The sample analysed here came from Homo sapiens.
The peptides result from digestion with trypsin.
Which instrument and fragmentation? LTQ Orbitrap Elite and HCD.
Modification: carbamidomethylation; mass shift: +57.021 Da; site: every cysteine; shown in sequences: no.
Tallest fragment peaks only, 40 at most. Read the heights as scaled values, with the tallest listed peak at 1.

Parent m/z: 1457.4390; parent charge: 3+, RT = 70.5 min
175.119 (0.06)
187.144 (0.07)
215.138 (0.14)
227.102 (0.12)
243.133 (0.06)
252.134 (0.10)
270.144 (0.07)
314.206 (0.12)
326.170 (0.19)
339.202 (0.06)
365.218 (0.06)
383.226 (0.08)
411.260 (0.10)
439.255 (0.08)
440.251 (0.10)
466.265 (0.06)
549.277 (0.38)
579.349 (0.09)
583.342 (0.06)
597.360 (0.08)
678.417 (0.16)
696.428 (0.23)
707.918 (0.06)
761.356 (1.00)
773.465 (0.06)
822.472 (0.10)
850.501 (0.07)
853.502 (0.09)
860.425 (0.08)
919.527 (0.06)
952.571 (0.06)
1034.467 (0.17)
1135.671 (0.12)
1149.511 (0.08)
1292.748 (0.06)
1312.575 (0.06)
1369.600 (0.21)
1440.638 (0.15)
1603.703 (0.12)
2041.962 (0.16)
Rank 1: TIVPATLPQLTPTLVSLLEVIEPEVLYAGYDSSVPDSTWR (very likely, 90%)
Molecular formula: C201H317N45O63
Intensity explained: 80%
Bond coverage: 16 of 39
Protein: Glucocorticoid receptor (NR3C1, P04150)
Protein's organism: Homo sapiens
Neutral mass: 4369.295 Da
Order not fixed by the main ion series: T1-I2, A5-T6, P8-T11, P12-E22, P23-L26, D31-S33, P35-D36, S37-W39
Peaks accounted for:
* 175.12 = y1
* 187.14 = a2
* 215.14 = b2
* 227.10 = int EP
* 243.13 = int LE
* 252.13 = int PAT-18
* 270.14 = int PAT
* 314.21 = b3
* 326.17 = int PEV
* 339.20 = int LPQ
* 383.23 = int PATL
* 411.26 = b4
* 439.26 = int VIEP
* 440.25 = int TLPQ
* 549.28 = y4
* 583.34 = b6
* 678.42 = b7-18
* 696.43 = b7
* 761.36 = y6
* 860.43 = y7
* 1135.67 = b11
* 1149.51 = y10
* 1312.58 = y11
* 1369.60 = y12
* 1440.64 = y13
* 1603.70 = y14
* 2041.96 = y18